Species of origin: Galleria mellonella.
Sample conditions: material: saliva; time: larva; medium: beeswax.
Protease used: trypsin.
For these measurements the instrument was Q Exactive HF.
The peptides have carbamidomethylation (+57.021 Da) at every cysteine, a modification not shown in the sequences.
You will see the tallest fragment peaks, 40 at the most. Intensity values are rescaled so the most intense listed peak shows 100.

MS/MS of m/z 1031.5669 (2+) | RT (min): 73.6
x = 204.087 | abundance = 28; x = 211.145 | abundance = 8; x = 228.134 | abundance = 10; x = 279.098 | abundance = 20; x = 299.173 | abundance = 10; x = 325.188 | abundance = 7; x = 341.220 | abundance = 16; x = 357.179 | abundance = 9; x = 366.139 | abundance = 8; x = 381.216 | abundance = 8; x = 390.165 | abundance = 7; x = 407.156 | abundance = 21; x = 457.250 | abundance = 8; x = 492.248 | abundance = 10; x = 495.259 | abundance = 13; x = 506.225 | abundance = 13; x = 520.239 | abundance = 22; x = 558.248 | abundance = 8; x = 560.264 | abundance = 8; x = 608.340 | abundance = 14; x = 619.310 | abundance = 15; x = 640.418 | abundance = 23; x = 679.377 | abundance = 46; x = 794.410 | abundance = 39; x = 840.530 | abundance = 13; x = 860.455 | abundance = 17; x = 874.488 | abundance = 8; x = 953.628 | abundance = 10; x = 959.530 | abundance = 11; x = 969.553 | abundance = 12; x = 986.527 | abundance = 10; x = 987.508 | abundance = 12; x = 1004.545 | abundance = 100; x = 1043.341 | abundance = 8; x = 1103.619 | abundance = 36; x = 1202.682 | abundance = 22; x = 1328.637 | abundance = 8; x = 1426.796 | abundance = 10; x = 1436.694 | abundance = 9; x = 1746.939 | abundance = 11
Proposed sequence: GAYDIVQLVVPLN[+0.9840]ALNYAK
Confidence: almost certain, 99%
Mods: deamidation on N13; Elemental formula: C96H152N22O28; Monoisotopic mass: 2061.1146 Da; Error: +2.2 ppm; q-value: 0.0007; Measured neutral mass: 2061.119 Da; Order not fixed by the main ion series: G1-D4, Q7-L8, P11-L12, Y17-K19
Fragment ions:
x = 204.087 | abundance = 28 | ion = none; x = 211.145 | abundance = 8 | ion = internal PL; x = 228.134 | abundance = 10 | ion = internal VQ; x = 279.098 | abundance = 20 | ion = internal YD; x = 299.173 | abundance = 10 | ion = internal ALN; x = 325.188 | abundance = 7 | ion = none; x = 341.220 | abundance = 16 | ion = internal IVQ; x = 357.179 | abundance = 9 | ion = none; x = 366.139 | abundance = 8 | ion = none; x = 381.216 | abundance = 8 | ion = y3; x = 390.165 | abundance = 7 | ion = none; x = 407.156 | abundance = 21 | ion = b4; x = 457.250 | abundance = 8 | ion = none; x = 492.248 | abundance = 10 | ion = a5; x = 495.259 | abundance = 13 | ion = y4; x = 506.225 | abundance = 13 | ion = none; x = 520.239 | abundance = 22 | ion = b5; x = 558.248 | abundance = 8 | ion = none; x = 560.264 | abundance = 8 | ion = none; x = 608.340 | abundance = 14 | ion = y5; x = 619.310 | abundance = 15 | ion = b6; x = 640.418 | abundance = 23 | ion = none; x = 679.377 | abundance = 46 | ion = y6; x = 794.410 | abundance = 39 | ion = y7; x = 840.530 | abundance = 13 | ion = none; x = 860.455 | abundance = 17 | ion = b8; x = 874.488 | abundance = 8 | ion = none; x = 953.628 | abundance = 10 | ion = none; x = 959.530 | abundance = 11 | ion = b9; x = 969.553 | abundance = 12 | ion = none; x = 986.527 | abundance = 10 | ion = none; x = 987.508 | abundance = 12 | ion = y9-NH3; x = 1004.545 | abundance = 100 | ion = y9; x = 1043.341 | abundance = 8 | ion = none; x = 1103.619 | abundance = 36 | ion = y10; x = 1202.682 | abundance = 22 | ion = y11; x = 1328.637 | abundance = 8 | ion = none; x = 1426.796 | abundance = 10 | ion = y13-NH3; x = 1436.694 | abundance = 9 | ion = none; x = 1746.939 | abundance = 11 | ion = none